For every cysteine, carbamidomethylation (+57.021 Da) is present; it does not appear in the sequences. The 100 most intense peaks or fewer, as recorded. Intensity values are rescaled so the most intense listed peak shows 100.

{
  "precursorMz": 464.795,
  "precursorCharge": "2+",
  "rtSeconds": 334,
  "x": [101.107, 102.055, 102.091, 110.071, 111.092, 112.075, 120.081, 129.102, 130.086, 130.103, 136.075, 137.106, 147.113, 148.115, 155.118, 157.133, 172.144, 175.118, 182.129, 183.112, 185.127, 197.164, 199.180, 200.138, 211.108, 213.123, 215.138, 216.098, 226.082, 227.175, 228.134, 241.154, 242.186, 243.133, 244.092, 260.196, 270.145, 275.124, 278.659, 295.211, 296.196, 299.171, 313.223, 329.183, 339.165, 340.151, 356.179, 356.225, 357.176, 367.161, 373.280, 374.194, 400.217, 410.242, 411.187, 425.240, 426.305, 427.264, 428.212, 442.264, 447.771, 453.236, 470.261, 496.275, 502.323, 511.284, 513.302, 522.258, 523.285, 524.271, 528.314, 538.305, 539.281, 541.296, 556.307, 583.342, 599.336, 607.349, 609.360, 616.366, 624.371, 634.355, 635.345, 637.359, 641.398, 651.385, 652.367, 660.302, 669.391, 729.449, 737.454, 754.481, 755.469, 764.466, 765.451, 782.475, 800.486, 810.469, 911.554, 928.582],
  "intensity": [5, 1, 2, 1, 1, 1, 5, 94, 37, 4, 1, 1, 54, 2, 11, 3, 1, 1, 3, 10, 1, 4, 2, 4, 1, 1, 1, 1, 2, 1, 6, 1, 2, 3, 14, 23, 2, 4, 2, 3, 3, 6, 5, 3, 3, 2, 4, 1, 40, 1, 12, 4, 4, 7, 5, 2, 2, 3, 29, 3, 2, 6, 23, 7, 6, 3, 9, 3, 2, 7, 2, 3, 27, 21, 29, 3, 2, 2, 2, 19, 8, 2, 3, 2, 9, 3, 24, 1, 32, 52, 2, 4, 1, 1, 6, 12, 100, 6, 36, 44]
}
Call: KAINELIK (99%)
Intensity explained: 80% | Backbone bonds with an ion: 7 of 7 | Measured neutral mass: 927.575 Da | Residues the ladder does not order: none
Fragment matches:
a1 101.11
immonium E 102.06
y1-H2O 129.10
y1-NH3 130.09
y1 147.11
y1+i 148.12
internal AI-CO 157.13
a2 172.14
b2-H2O 182.13
b2-NH3 183.11
internal AI 185.13
internal LI-CO 199.18
b2 200.14
internal EL-CO 215.14
internal NE-CO 216.10
internal NE-H2O 226.08
internal LI 227.18
internal IN 228.13
y2-H2O 242.19
internal EL 243.13
internal NE 244.09
y2 260.20
b5-NH3^2 270.15
b5^2 278.66
b3-H2O 295.21
b3-NH3 296.20
internal AIN 299.17
b3 313.22
internal INE-H2O 339.17
y6-H2O^2 356.23
internal INE 357.18
y3 373.28
b4-NH3 410.24
b4 427.26
internal AINE 428.21
internal INEL 470.26
y4 502.32
a5 528.31
b5-NH3 539.28
b5 556.31
y5-NH3 599.34
y5 616.37
a6 641.40
b6-H2O 651.39
b6-NH3 652.37
b6 669.39
y6 729.45
a7 754.48
b7-H2O 764.47
b7-NH3 765.45
b7 782.48
y7 800.49
p 928.58

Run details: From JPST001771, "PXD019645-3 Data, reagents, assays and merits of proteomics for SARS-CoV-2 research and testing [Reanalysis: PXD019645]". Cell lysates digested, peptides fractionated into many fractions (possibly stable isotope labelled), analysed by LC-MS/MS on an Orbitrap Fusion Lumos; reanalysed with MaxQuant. Experimental condition: material: cells. Protein cleavage by trypsin. These spectra were measured on Orbitrap Fusion Lumos.